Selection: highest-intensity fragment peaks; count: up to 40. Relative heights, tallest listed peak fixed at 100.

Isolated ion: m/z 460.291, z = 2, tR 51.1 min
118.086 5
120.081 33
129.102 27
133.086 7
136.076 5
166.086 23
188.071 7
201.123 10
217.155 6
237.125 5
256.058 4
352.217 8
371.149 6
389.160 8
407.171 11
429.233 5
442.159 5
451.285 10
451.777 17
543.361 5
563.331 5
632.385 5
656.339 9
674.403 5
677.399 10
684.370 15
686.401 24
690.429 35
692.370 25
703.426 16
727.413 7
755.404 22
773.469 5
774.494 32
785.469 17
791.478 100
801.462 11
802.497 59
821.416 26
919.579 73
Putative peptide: KTFRVAVV
Chance of being right: 98%
Calculated monoisotopic mass: 918.5651 Da
Explained intensity: 64%
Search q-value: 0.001
Protein: C3a anaphylatoxin chemotactic receptor (C3AR1, Q16581)
Residues: 374-381
Protein's organism: Homo sapiens
Neutral mass: 918.567 Da
Order taken from the database: R4-V5
Annotated peaks: y1 (118.09) | F immonium (120.08) | y2 (217.16) | b6++ (352.22) | prec-H2O++ (451.29) | prec-NH3++ (451.78) | y5 (543.36) | b5 (632.39) | b6-NH3 (686.40) | y6 (690.43) | b6 (703.43) | y7-H2O (773.47) | a7 (774.49) | b7-NH3 (785.47) | y7 (791.48) | b7 (802.50) | prec (919.58)

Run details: Organism: Homo sapiens. Experimental condition: material: primary tumor tissue (large intestine); clinical group: colorectal adenocarcinoma; extract: HLA class I peptides (W6/32 immunoprecipitation). Take into account that no protease digestion was applied to these peptides. The instrument was Orbitrap Ascend.